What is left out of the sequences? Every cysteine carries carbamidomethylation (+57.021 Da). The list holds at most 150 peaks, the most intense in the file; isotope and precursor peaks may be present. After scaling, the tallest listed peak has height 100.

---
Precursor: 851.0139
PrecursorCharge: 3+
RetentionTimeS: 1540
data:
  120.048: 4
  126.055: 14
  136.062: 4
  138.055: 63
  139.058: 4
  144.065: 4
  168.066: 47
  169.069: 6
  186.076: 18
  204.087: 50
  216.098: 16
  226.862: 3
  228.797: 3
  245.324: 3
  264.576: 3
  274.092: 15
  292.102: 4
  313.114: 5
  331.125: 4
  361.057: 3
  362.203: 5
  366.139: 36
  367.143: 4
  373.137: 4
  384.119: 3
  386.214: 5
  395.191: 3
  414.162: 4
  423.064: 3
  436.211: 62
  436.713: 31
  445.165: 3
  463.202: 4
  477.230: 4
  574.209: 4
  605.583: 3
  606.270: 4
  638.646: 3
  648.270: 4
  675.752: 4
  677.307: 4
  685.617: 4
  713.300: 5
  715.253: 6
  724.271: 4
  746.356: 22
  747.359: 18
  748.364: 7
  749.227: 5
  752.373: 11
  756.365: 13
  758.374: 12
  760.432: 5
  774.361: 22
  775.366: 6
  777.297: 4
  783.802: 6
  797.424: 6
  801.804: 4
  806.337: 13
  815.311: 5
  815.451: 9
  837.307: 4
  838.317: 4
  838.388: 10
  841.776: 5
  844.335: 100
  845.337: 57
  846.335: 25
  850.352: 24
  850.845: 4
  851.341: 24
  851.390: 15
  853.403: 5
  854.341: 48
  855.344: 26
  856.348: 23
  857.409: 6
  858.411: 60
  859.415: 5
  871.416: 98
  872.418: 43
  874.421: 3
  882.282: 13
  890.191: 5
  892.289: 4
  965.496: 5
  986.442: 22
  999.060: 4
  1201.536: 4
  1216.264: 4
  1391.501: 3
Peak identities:
362.203  y3 +SQK
477.230  y4 +D
606.270  y5 +E
677.307  y6 +A
774.361  y7 +P
871.416  y8 +P
436.211  y8++
986.442  y9 +D
1201.536  y11 +NT
331.125  b4
445.165  b5 +N
574.209  b6 +E
853.403  y8-H2O
313.114  b4-H2O
216.098  internal-GGT
373.137  internal-NEE
395.191  internal-PPAE
436.713  y8++ isotope
775.366  y7 isotope
872.418  y8 isotope
Assignment: N[Deamidated]GGTNEESNSSGNTNTDPPAEDSQK (90%)
Elemental formula: C97H151N31O50; Mass error: -1.1 ppm; Intensity explained: 27%; Cleavages seen: 11 of 24; Source protein: Trimethylguanosine synthase (TGS1, Q96RS0); Protein positions: 367-391

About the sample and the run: The sample material stems from Homo sapiens. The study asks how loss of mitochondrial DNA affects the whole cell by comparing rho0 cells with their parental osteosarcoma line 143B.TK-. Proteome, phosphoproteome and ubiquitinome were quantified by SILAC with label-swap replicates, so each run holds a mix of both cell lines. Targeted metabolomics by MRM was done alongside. Sample details: material: cells; strain: 143B.TK- and its rho0 derivative (mixed); method: SILAC labelling, Q Exactive; silac mix: rho0 cells versus parental 143B.TK- cells. Proteolytic enzyme: trypsin. Fragmentation technique: HCD.